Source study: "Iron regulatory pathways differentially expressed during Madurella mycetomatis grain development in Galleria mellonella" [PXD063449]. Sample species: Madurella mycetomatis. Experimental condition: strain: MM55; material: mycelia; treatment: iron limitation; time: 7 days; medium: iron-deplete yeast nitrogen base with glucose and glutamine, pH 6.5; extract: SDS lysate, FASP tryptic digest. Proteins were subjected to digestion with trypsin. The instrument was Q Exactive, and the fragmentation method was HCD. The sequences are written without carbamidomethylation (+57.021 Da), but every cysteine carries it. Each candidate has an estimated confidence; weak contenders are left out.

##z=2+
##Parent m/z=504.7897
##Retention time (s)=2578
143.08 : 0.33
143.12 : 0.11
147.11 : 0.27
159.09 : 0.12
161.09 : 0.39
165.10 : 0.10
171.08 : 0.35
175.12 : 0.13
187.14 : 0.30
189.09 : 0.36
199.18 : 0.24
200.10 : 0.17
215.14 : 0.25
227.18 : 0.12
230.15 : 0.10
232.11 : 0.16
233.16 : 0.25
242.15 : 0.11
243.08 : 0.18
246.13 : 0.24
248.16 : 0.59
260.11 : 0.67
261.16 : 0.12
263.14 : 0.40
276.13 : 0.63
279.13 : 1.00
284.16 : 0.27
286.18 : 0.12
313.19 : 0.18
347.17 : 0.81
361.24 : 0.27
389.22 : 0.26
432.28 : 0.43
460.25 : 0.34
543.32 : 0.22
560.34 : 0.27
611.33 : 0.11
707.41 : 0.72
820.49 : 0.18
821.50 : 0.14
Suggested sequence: STLFQAITK, probability 0.99
Error: -0.3 ppm | Intensity explained: 51% | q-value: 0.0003 | Protein: Obg-like ATPase 1 (MMYC01_206335, A0A175W112) | Position in protein: 34-42 | Species: Madurella mycetomatis
Peak assignments: [(147.11, "y1"), (248.16, "y2"), (361.24, "y3"), (432.28, "y4"), (560.34, "y5"), (707.41, "y6"), (820.49, "y7"), (189.09, "b2"), (230.15, "y2-18"), (543.32, "y5-17"), (171.08, "b2-18"), (284.16, "b3-18"), (161.09, "a2"), (286.18, "int AIT"), (313.19, "int QAI"), (347.17, "int FQA"), (389.22, "int LFQ"), (460.25, "int LFQA")]